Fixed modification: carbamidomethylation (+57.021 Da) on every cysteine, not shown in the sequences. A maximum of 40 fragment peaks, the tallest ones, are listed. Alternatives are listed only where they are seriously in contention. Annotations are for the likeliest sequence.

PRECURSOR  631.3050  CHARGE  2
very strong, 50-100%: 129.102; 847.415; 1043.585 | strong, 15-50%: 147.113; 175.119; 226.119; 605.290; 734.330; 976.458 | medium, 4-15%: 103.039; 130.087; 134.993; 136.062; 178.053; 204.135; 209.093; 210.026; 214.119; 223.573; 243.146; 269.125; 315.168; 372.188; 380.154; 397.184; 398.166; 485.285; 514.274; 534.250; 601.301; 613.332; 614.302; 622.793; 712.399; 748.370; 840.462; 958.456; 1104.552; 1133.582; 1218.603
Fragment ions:
mz,ion
175.119,y1
534.250,y4
605.290,y5
847.415,y7
976.458,y8
958.456,b8
269.125,b2-NH3
397.184,b3-H2O
398.166,b3-NH3
622.793,p-NH3^2+
Interpretation: EREELATEER
Probability correct: 0.95
Mods: none | Elemental formula: C50H84N16O22 | Calculated monoisotopic mass: 1260.5946 Da | Bond coverage: 6 of 9 | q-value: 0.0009 | Taxon: Saccharomyces cerevisiae

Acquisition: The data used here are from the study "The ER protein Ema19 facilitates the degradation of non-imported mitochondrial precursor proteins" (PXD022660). Species listed for the study: Chlamydomonas reinhardtii and Saccharomyces cerevisiae. Sample conditions: material: cell lysate; medium: full medium with 2% glucose; extract: GFP-Trap co-immunoprecipitation, on-bead tryptic digest. Protease for the digest: trypsin. Spectra were acquired on Q Exactive HF. Fragment m/z values are singly charged equivalents where a charge could be assigned, and as recorded otherwise.